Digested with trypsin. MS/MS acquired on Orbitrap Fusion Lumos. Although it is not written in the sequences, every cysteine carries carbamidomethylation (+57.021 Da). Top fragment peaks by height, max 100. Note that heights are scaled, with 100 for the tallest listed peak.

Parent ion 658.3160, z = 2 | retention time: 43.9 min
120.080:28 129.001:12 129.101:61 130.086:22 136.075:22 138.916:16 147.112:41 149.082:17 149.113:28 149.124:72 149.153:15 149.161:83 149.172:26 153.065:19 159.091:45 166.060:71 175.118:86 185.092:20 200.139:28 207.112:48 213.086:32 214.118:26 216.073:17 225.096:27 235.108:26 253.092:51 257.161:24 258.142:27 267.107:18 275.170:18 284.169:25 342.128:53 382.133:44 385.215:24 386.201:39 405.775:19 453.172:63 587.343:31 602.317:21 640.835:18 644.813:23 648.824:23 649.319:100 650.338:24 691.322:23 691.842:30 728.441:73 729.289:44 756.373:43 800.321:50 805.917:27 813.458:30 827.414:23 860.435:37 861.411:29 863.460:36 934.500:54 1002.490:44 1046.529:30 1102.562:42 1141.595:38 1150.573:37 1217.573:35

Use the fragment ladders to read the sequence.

From precursor m/z 658.3160 and charge 2+, the neutral mass comes to 1314.617 Da.

From the C-terminus, the y series, with water plus one proton (19.018) as its origin:
y1 147.112: +128.094 = K
y2 275.170: +128.058 = Q
y? 587.343: +312.173 = an unread stretch
y? 863.460: +276.117 = a gap (could be E + F, in either order)
y? 934.500: +71.040 = A
y? 1150.573: +216.073 = a gap (could be D + T, or E + S, in either order)
Step from the final y ion to the whole peptide (MH+): 165.05 = H with the terminal +27.99

b series read N-terminus first; origin at a proton (1.007):
b1 166.060: +165.053 = H with the terminal +27.99
b2 253.092: +87.032 = S
b3 382.133: +129.041 = E
b4 453.172: +71.039 = A
b6 729.289: +276.117 = a gap (could be E + F, in either order)
b7 800.321: +71.032 = A

The complement of y 275.170 lies 241.14 from b 800.321: a gap (could be L/I + Q, in either order)

Result: (fo)-HSEA<276.117>A<241.14>QK, incomplete where a mass is shown.

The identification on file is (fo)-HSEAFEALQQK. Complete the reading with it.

FE accounts for the 276.117 gap (calc. 276.111).
LQ accounts for the 241.14 gap (calc. 241.143).
The whole peptide comes to 1314.620 Da, against 1314.617 measured.

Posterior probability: 90%
Peak assignments: 120.080 -> immonium F, 129.101 -> y1-H2O, 130.086 -> y1-NH3, 147.112 -> y1, 166.060 -> b1, 225.096 -> a2, 253.092 -> b2, 257.161 -> y2-H2O, 258.142 -> y2-NH3, 275.170 -> y2, 382.133 -> b3, 386.201 -> y3-NH3, 453.172 -> b4, 587.343 -> y5, 649.319 -> parent-H2O++, 729.289 -> b6, 800.321 -> b7, 863.460 -> y7, 934.500 -> y8, 1150.573 -> y10